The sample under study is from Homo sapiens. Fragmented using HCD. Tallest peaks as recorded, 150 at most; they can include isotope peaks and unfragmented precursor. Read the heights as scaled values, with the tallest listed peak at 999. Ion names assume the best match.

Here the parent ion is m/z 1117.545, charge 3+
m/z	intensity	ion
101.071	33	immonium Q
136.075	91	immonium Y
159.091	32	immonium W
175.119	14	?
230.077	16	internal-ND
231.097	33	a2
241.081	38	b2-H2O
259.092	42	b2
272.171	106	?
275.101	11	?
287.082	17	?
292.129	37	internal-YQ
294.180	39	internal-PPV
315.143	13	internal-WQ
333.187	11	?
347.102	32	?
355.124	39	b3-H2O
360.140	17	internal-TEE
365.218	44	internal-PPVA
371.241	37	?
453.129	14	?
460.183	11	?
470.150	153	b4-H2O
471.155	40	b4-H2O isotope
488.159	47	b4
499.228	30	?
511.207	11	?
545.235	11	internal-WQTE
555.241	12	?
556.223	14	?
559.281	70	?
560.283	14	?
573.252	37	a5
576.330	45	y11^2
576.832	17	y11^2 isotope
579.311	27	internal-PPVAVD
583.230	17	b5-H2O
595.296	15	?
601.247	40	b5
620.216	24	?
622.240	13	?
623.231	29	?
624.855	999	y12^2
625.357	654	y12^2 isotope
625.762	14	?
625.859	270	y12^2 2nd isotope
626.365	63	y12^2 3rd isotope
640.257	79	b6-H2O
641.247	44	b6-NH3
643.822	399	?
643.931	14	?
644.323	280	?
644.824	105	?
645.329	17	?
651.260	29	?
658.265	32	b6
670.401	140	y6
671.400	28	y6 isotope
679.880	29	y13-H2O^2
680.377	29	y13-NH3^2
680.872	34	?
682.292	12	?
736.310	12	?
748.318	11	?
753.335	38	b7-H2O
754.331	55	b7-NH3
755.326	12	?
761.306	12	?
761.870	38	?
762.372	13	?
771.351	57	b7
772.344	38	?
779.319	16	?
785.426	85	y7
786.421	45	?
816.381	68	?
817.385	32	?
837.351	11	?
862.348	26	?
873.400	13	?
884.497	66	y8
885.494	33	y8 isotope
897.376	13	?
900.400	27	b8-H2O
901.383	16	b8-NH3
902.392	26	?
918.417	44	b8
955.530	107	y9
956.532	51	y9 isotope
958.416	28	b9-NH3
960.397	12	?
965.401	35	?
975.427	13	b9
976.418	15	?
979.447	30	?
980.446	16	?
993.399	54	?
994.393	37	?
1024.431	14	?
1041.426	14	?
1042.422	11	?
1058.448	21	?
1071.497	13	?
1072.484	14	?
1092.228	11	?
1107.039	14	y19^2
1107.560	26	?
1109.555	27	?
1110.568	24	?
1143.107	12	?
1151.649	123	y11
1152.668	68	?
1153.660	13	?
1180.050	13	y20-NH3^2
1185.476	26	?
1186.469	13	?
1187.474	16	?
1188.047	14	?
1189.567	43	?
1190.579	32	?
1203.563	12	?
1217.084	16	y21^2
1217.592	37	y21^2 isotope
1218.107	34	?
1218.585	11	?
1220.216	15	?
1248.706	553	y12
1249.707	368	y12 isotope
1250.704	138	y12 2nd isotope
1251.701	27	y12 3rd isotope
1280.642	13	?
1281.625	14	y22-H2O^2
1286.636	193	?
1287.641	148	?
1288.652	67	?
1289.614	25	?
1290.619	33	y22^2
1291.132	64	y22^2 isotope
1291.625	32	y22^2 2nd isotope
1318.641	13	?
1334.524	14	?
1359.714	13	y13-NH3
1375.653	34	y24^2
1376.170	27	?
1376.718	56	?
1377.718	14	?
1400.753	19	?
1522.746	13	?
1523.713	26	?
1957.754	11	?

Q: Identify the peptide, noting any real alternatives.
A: EENDLGLFGYWQTEEYQPPVAVDGKVPRN
Posterior probability: 0.90
Runners-up: none close

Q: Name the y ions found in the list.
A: y6, y7, y8, y9, y11, y12, y19, y21, y22 and y24.

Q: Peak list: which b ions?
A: b2, b4, b5, b6, b7, b8 and b9.